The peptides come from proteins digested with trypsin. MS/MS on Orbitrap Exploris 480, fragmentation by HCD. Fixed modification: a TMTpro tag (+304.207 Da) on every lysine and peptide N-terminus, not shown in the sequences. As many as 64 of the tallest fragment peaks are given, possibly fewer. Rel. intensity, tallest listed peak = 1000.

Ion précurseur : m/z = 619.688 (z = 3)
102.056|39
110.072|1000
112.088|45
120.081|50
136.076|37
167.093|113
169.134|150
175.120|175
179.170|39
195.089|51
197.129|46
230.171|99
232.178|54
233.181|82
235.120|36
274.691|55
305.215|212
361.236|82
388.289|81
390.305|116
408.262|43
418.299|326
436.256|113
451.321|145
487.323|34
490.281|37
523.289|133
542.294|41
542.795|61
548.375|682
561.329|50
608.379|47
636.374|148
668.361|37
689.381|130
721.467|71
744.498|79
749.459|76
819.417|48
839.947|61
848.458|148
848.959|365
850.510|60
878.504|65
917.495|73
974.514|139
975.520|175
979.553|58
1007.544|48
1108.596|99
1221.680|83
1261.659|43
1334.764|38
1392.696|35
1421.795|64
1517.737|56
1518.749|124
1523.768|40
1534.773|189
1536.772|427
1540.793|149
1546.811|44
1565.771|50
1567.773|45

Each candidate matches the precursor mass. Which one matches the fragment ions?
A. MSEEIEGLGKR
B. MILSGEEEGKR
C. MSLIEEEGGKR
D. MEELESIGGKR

C fits best. b and y ion matches: 5 for A, 5 for B, 16 for C and 5 for D.

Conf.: 99%
Fragment assignments: immonium E at 102.056, immonium R-NH3 at 112.088, y1 at 175.120, intact tag at 305.215, y4²⁺ at 361.236, a1 at 408.262, b1 at 436.256, y6²⁺ at 490.281, b2 at 523.289, a3 at 608.379, b3 at 636.374, y4 at 721.467, b4 at 749.459, y5 at 850.510, b5 at 878.504, y6 at 979.553, b6 at 1007.544, y7 at 1108.596, y8 at 1221.680, y9 at 1334.764, y10 at 1421.795